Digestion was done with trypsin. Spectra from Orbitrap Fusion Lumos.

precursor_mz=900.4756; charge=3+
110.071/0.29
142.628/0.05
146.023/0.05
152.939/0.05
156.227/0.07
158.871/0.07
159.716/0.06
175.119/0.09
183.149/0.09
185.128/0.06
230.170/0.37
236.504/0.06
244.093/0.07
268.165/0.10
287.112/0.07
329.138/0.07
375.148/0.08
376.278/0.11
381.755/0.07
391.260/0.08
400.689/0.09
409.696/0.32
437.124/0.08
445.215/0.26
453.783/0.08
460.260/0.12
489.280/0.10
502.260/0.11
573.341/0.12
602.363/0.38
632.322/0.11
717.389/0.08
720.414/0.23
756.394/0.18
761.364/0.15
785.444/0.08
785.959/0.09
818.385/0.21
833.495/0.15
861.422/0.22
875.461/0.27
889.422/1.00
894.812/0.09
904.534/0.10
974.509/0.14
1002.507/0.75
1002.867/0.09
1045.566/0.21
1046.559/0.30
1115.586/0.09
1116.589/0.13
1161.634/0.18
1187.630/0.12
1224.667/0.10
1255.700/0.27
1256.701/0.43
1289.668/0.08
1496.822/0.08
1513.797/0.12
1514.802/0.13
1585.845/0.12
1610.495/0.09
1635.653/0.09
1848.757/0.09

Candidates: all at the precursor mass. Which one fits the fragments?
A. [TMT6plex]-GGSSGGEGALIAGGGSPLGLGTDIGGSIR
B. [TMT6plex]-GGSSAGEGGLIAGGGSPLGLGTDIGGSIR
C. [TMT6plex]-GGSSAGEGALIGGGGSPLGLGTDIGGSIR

Pick A, [TMT6plex]-GGSSGGEGALIAGGGSPLGLGTDIGGSIR. Compare the matched b and y ions: 14 for A, 11 for B and 8 for C.

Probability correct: 0.99
Explained peaks:
m/z 889.422: b9
m/z 1002.507: b10
m/z 602.363: y6
m/z 230.170: intact tag
m/z 875.461: y9
m/z 1255.700: y13
m/z 861.422: a9
m/z 818.385: b8
m/z 1045.566: y11
m/z 761.364: b7
m/z 974.509: a10
m/z 1514.802: y17 isotope
m/z 1116.589: b11 isotope
m/z 1513.797: y17
m/z 632.322: b6
m/z 268.165: int. PLG
m/z 489.280: y5
m/z 175.119: y1
m/z 1115.586: b11
m/z 717.389: y7
m/z 244.093: int. GGE